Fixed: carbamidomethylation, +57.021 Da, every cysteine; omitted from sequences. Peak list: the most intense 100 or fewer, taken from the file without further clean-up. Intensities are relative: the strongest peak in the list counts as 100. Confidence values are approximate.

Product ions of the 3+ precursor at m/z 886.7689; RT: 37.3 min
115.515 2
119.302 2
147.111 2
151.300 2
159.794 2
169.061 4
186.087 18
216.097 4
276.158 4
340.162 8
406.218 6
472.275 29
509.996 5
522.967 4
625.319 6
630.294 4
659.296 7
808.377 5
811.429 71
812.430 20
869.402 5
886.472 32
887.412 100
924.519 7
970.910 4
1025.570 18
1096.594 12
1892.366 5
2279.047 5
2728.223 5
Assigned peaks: 147.111 [y1 +K] | 276.158 [y2 +E] | 472.275 [y4 +PV] | 811.429 [y7 +PNQ] | 406.218 [y7^2] | 924.519 [y8 +L] | 1025.570 [y9 +T] | 1096.594 [y10 +A] | 186.087 [b2 +GQ] | 169.061 [b2-NH3] | 216.097 [internal-SQ] | 340.162 [internal-PNQ] | 812.430 [y7 isotope]
Possible peptides:
1. GQVSQETLSEEASSQATLPNQPVEK with an M+1 precursor - fairly confident
Mods: none
Share of listed intensity explained: 51%
From protein: Fanconi anemia group I protein (FANCI, Q9NVI1)
Protein positions: 1108-1132
Taxon: Homo sapiens
Stretches of unproven order: G1-Q2, V3-Q15, P19-Q21, P22-V23

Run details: Origin (species): Homo sapiens. Digestion was done with trypsin. Fragmentation = HCD.